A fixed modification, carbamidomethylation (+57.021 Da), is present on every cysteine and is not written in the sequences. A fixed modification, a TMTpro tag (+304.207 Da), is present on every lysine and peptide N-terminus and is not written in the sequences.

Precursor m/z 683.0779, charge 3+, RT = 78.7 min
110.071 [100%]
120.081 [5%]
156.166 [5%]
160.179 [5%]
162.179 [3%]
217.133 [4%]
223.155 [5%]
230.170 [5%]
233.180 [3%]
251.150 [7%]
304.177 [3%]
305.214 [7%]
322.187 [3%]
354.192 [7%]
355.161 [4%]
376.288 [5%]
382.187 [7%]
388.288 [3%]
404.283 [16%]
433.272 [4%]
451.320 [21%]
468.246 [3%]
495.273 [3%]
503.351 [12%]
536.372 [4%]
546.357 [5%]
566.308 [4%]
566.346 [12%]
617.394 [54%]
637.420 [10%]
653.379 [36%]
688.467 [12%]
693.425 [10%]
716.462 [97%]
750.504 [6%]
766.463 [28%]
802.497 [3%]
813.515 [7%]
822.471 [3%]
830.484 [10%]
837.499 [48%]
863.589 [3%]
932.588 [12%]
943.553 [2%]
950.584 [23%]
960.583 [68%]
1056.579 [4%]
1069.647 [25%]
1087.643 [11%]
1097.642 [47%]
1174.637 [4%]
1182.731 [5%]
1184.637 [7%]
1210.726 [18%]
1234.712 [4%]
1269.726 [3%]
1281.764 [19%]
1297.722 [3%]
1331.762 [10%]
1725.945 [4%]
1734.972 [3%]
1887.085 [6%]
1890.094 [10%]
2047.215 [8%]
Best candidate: VVNVPFHLALSDK
Confidence: 99%
Modified residues: only the fixed ones; Molecular formula: C83[13C]14H157N19[15N]4O24; Precursor error: -0.2 ppm; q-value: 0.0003; Measured neutral mass: 2046.212 Da
Peak annotations: Imm-H 110.071; Imm-F 120.081; int(HL-CO) 223.155; int(HL) 251.150; whole tag 305.214; int(HLA) 322.187; a1 376.288; int(PFH) 382.187; b1 404.283; y1 451.320; int(PFHL) 495.273; b2 503.351; int(PFHLA) 566.308; y2 566.346; b3 617.394; y3 653.379; a4 688.467; b4 716.462; y4 766.463; b5 813.515; y12++ 822.471; y5 837.499; a6 932.588; b6-NH3 943.553; y6 950.584; b6 960.583; a7 1069.647; y7 1087.643; b7 1097.642; a8 1182.731; b8 1210.726; y8 1234.712; b9 1281.764; y9 1331.762; prec 2047.215

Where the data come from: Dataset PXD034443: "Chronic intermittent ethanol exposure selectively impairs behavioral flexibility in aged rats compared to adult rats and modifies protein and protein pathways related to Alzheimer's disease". The sample derives from Rattus norvegicus. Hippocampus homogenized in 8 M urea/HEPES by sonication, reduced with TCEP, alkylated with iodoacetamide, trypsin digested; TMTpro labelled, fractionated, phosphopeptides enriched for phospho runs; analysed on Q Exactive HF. Experimental condition: material: hippocampus; time: aged (70 weeks old at start); tmt mix: ethanol gavage and water gavage rats; fraction: 18. Protein cleavage by trypsin. For these measurements the instrument was Q Exactive HF.